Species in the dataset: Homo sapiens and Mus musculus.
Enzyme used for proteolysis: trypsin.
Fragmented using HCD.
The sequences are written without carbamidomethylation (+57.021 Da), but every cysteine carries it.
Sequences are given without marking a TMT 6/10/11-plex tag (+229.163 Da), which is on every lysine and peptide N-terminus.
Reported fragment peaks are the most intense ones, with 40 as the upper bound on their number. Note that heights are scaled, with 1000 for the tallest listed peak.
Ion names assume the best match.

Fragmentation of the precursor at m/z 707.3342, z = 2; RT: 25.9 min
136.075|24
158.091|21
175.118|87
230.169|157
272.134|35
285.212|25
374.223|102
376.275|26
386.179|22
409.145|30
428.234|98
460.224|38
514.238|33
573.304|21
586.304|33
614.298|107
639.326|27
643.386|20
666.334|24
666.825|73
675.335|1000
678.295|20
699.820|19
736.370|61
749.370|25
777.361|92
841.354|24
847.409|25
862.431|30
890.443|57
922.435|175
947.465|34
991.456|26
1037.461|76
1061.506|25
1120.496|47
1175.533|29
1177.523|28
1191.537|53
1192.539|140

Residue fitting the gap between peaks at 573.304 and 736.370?
With a residue mass of 163.063, tyrosine (Y) matches the gap of 163.066.

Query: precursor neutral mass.
Applying (m/z − 1.00728) × 2 yields 1412.654 Da.

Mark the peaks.
* 136.075 = imm(Y)
* 158.091 = y1-NH3
* 175.118 = y1
* 230.169 = cleaved tag
* 272.134 = y2-NH3
* 386.179 = y3-NH3
* 428.234 = b2-CH4SO
* 460.224 = y4
* 573.304 = y5
* 614.298 = b4-CH4SO
* 675.335 = prec-CH4SO²⁺
* 678.295 = b4
* 736.370 = y6
* 777.361 = b5-CH4SO
* 841.354 = b5
* 847.409 = y7-H2O
* 890.443 = b6-CH4SO
* 922.435 = y8
* 947.465 = b7-CH4SO
* 1037.461 = y9
* 1061.506 = b8-CH4SO

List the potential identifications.
M(ox)DGEYLGNNR - 99%

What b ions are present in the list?
b4 and b5.

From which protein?
Msx2-interacting protein (SPEN, Q96T58, Homo sapiens), residues 496 to 505; it is shared, with other genes numbering 1.

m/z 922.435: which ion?
m/z 922.435 is assigned as y8, that is, the last 8 residues (GEYLGNNR), charge 1+.